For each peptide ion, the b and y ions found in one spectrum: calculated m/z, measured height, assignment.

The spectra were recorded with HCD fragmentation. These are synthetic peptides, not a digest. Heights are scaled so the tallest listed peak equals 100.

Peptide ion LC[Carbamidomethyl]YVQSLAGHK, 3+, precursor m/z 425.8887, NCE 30
{147.1128, 12%} "y1"
{206.6188, 4%} "y4 2+"
{274.1220, 63%} "b2"
{284.1717, 27%} "y2"
{306.6768, 4%} "y6 2+"
{341.1932, 35%} "y3"
{370.7061, 4%} "y7 2+"
{412.2303, 100%} "y4"
{420.2403, 7%} "y8 2+"
{437.1853, 62%} "b3"
{501.7720, 9%} "y9 2+"
{525.3143, 31%} "y5"
{536.2537, 30%} "b4"
{581.7873, 13%} "y10 2+"
{612.3464, 74%} "y6"
{664.3123, 4%} "b5"
{740.4050, 34%} "y7"
{751.3444, 5%} "b6"
{839.4734, 27%} "y8"
{1002.5367, 3%} "y9"

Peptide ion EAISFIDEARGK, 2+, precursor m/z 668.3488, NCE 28
{147.1128, 5%} "y1"
{201.0870, 39%} "b2"
{204.1343, 3%} "y2"
{314.1711, 10%} "b3"
{360.2354, 5%} "y3"
{394.7167, 3%} "y7 2+"
{401.2031, 7%} "b4"
{431.2725, 7%} "y4"
{468.2509, 8%} "y8 2+"
{511.7669, 29%} "y9 2+"
{548.2715, 7%} "b5"
{560.3151, 16%} "y5"
{568.3090, 26%} "y10 2+"
{603.8275, 6%} "y11 2+"
{675.3420, 51%} "y6"
{776.3825, 3%} "b7"
{788.4261, 55%} "y7"
{935.4945, 42%} "y8"
{976.4622, 2%} "b9"
{1022.5266, 100%} "y9"
{1135.6106, 12%} "y10"

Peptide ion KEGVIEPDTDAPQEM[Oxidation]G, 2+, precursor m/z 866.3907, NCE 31
{223.0747, 29%} "y2"
{258.1448, 5%} "b2"
{352.1173, 18%} "y3"
{414.2347, 10%} "b4"
{480.1759, 3%} "y4"
{527.3188, 22%} "b5"
{542.7615, 3%} "b10 2+"
{577.2286, 100%} "y5"
{648.2657, 10%} "y6"
{656.3614, 53%} "b6"
{753.4141, 3%} "b7"
{755.3570, 8%} "b14 2+"
{868.4411, 4%} "b8"
{969.4888, 4%} "b9"
{1076.4200, 23%} "y10"
{1084.5157, 15%} "b10"
{1155.5529, 70%} "b11"
{1205.4626, 3%} "y11"
{1380.6642, 17%} "b13"
{1509.7068, 8%} "b14"

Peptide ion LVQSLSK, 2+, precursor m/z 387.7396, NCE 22
{147.1128, 2%} "y1"
{213.1598, 33%} "b2"
{234.1448, 5%} "y2"
{281.6634, 3%} "y5 2+"
{331.1976, 4%} "y6 2+"
{341.2183, 3%} "b3"
{347.2289, 2%} "y3"
{428.2504, 1%} "b4"
{434.2609, 14%} "y4"
{562.3195, 100%} "y5"
{628.3665, 1%} "b6"
{661.3879, 26%} "y6"

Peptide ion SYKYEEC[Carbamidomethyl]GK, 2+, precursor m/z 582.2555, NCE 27
{147.1128, 79%} "y1"
{251.1026, 18%} "b2"
{364.1649, 21%} "y3"
{457.2078, 100%} "y7 2+"
{538.7395, 35%} "y8 2+"
{542.2609, 33%} "b4"
{622.2501, 39%} "y5"
{785.3134, 94%} "y6"
{913.4084, 59%} "y7"

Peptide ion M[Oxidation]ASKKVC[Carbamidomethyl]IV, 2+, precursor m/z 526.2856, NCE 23
{118.0863, 1%} "y1"
{219.0798, 14%} "b2"
{231.1703, 6%} "y2"
{306.1118, 3%} "b3"
{391.2010, 5%} "y3"
{411.2040, 11%} "b7 2+"
{417.2493, 2%} "y7 2+"
{452.7679, 2%} "y8 2+"
{467.7461, 100%} "b8 2+"
{562.3018, 3%} "b5"
{618.3643, 5%} "y5"
{661.3702, 11%} "b6"
{746.4593, 4%} "y6"
{821.4008, 9%} "b7"
{833.4913, 14%} "y7"
{904.5284, 3%} "y8"

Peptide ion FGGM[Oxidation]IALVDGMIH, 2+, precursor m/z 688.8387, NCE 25
{156.0768, 55%} "y1"
{205.0972, 4%} "b2"
{262.1186, 14%} "b3"
{269.1608, 12%} "y2"
{400.2013, 4%} "y3"
{409.1540, 48%} "b4"
{457.2228, 22%} "y4"
{522.2381, 36%} "b5"
{558.2830, 9%} "y10 2+"
{572.2497, 48%} "y5"
{586.7938, 6%} "y11 2+"
{593.2752, 29%} "b6"
{615.3045, 7%} "y12 2+"
{671.3181, 65%} "y6"
{706.3593, 20%} "b7"
{784.4022, 66%} "y7"
{805.4277, 15%} "b8"
{855.4393, 100%} "y8"
{920.4546, 5%} "b9"
{968.5234, 35%} "y9"
{1172.5802, 3%} "y11"
{1221.6006, 7%} "b12"
{1229.6017, 4%} "y12"

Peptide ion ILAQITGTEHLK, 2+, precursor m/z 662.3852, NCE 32
{147.1128, 9%} "y1"
{227.1754, 80%} "b2"
{260.1969, 6%} "y2"
{298.2125, 16%} "b3"
{393.2112, 3%} "y7 2+"
{397.2558, 20%} "y3"
{426.2711, 24%} "b4"
{449.7533, 2%} "y8 2+"
{513.7825, 4%} "y9 2+"
{526.2984, 6%} "y4"
{532.7904, 1%} "b10 2+"
{539.3552, 5%} "b5"
{549.3011, 11%} "y10 2+"
{605.8431, 6%} "y11 2+"
{627.3461, 7%} "y5"
{684.3675, 37%} "y6"
{785.4152, 100%} "y7"
{898.4993, 67%} "y8"
{1026.5579, 20%} "y9"
{1064.5735, 3%} "b10"
{1097.5950, 68%} "y10"
{1177.6576, 1%} "b11"
{1210.6790, 5%} "y11"

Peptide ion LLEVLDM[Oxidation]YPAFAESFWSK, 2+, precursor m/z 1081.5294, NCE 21
{147.1128, 5%} "y1"
{227.1754, 11%} "b2"
{234.1448, 20%} "y2"
{356.2180, 32%} "b3"
{420.2242, 22%} "y3"
{455.2864, 42%} "b4"
{567.2925, 8%} "y4"
{568.3705, 26%} "b5"
{654.3246, 21%} "y5"
{683.3974, 14%} "b6"
{783.3672, 19%} "y6"
{830.4328, 22%} "b7"
{854.3898, 34%} "y14 2+"
{854.4043, 34%} "y7"
{903.9240, 21%} "y15 2+"
{968.4453, 18%} "y16 2+"
{993.4962, 55%} "b8"
{1001.4727, 13%} "y8"
{1161.5861, 6%} "b10"
{1169.5626, 100%} "y10"
{1308.6544, 6%} "b11"
{1332.6259, 26%} "y11"
{1379.6915, 8%} "b12"
{1479.6613, 15%} "y12"
{1594.6882, 32%} "y13"
{1707.7723, 14%} "y14"